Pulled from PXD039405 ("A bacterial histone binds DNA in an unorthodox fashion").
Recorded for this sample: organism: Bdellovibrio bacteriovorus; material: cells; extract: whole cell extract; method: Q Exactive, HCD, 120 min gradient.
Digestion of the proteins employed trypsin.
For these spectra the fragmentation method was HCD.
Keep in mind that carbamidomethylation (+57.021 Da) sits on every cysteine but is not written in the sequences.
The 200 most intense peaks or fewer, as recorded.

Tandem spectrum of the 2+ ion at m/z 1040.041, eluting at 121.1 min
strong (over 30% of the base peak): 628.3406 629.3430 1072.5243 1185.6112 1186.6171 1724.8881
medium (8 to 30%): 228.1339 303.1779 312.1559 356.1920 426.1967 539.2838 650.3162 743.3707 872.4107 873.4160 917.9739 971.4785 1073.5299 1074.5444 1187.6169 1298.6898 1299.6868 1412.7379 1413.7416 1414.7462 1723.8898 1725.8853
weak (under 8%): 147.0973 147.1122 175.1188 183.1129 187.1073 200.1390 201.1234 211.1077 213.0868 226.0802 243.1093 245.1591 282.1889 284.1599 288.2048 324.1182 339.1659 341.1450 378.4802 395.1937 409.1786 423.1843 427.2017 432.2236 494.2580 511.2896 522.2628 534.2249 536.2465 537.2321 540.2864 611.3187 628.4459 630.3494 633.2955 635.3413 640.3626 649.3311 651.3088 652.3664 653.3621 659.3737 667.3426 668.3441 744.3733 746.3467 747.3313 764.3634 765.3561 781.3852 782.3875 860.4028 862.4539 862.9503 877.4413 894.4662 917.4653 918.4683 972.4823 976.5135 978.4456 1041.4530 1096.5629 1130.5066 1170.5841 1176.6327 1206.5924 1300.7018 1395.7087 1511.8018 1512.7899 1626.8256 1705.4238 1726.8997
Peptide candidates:
1) LNQPDVNILTVEDPVEQR, probability 99%
Modifications: none
Monoisotopic mass: 2078.0644 Da
Intensity explained: 87%
Bond coverage: 15 of 17
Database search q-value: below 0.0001
Order not fixed by the main ion series: L1-N2, P14-V15
Peak identities: y1 175.1188, y2 303.1779, y3 432.2236, y5 628.3406, y6 743.3707, y7 872.4107, y8 971.4785, y9 1072.5243, y10 1185.6112, y11 1298.6898, y12 1412.7379, y13 1511.8018, y14 1626.8256, y15 1723.8898, y15^2 862.4539, b2 228.1339, b3 356.1920, b6 667.3426, b7 781.3852, b8 894.4662, y5-NH3 611.3187, y12-NH3 1395.7087, y16-H2O^2 917.4653, b2-NH3 211.1077, b3-NH3 339.1659, b6-H2O 649.3311, b6-NH3 650.3162, b7-NH3 764.3634, b8-NH3 877.4413, a2 200.1390, internal-TV-H2O 183.1129, internal-TV 201.1234, internal-PD 213.0868, internal-NQ 243.1093, internal-PDV 312.1559, internal-QPD 341.1450, internal-PDVN 426.1967, internal-PDVNI 539.2838, internal-PDVNIL 652.3664, internal-PDVN iso1 427.2017, internal-PDVNI iso1 540.2864, y5 iso1 629.3430, y5 iso2 630.3494, b6 iso1 668.3441, y6 iso1 744.3733, b7 iso1 782.3875, y7 iso1 873.4160, y16-H2O^2 iso1 917.9739, y16-H2O^2 iso2 918.4683, y8 iso1 972.4823, y9 iso1 1073.5299, y10 iso1 1186.6171, y10 iso2 1187.6169, y11 iso1 1299.6868, y12 iso1 1413.7416, y12 iso2 1414.7462, y15 iso1 1724.8881, y15 iso2 1725.8853, y15 iso3 1726.8997